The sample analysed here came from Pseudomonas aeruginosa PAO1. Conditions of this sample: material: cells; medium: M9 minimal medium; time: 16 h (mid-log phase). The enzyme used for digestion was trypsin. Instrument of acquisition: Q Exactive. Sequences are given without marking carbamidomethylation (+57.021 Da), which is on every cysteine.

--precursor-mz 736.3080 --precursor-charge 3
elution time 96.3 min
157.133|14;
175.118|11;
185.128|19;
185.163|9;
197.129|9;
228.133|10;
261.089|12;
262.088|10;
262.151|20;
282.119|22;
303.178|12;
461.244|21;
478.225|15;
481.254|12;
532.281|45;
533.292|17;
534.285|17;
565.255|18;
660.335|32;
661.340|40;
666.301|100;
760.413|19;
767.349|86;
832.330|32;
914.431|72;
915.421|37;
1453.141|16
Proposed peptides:
1. SGHWSNYAENM[Oxidation]FTTSSESR (near certain)
Mods: oxidation on M11 | Calculated mass: 2205.9022 Da | Precursor error: +0.0 ppm | Protein: Threonine--tRNA ligase (thrS, Q9I099) | Position in protein: 306-324 | Observed mass: 2205.902 Da | Order not fixed by the main ion series: S1-H3, W4-Y7, A8-F12, S16-E17
Annotated peaks: y6 666.301 | y7 767.349 | b7 832.330 | b3 282.119 | y2 262.151 | y5 565.255 | y4 478.225 | y1 175.118